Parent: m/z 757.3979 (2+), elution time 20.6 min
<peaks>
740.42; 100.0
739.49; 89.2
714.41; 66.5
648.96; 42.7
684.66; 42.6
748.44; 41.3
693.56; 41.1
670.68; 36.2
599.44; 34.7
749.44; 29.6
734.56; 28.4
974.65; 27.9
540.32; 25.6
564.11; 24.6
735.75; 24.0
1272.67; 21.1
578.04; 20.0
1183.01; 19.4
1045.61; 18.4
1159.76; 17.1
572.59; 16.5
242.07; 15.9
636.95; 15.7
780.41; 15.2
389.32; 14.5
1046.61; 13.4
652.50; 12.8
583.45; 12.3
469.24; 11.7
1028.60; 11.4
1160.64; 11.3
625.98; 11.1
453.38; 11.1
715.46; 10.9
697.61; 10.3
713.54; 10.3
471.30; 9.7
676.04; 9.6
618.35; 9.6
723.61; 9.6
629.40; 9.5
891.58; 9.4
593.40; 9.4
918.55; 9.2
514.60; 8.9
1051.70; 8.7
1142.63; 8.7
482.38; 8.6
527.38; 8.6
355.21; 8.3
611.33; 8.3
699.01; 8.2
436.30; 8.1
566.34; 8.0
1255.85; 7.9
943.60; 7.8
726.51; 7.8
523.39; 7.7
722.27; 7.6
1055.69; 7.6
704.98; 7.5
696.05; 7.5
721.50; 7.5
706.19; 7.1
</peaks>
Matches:
1. [+57.0215]-ALINAGHRYENAK | favoured, 70%
Peak identities: b2 at 242.07 | b3 at 355.21 | b4 at 469.24 | b5 at 540.32 | y11^2+ at 636.95 | b11^2+ at 648.96 | b12^2+ or y12-H2O^2+ at 684.66 | y12^2+ at 693.56 | b7 at 734.56 | precursor-H2O^2+ at 748.44 | y6 at 780.41 | y8 at 974.65 | y9-NH3 at 1028.60 | y9 at 1045.61 | y9 M+1 at 1046.61 | y10-NH3 at 1142.63 | y10 at 1159.76 | y10 M+1 at 1160.64 | y11-NH3 at 1255.85 | y11 at 1272.67

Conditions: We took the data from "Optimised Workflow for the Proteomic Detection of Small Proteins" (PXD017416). Origin (species): Bacillus subtilis subsp. subtilis str. 168. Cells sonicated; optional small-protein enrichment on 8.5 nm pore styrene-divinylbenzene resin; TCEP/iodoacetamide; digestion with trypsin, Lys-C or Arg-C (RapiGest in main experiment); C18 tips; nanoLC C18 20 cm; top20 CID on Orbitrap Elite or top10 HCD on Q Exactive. The sample: strain: 168 trp+; material: cells; extract: Lys-C digest; method: LTQ Orbitrap Elite, CID. The protease here was trypsin. Fragmentation = CID. Fragment masses are of low resolution, good to about 0.5 m/z.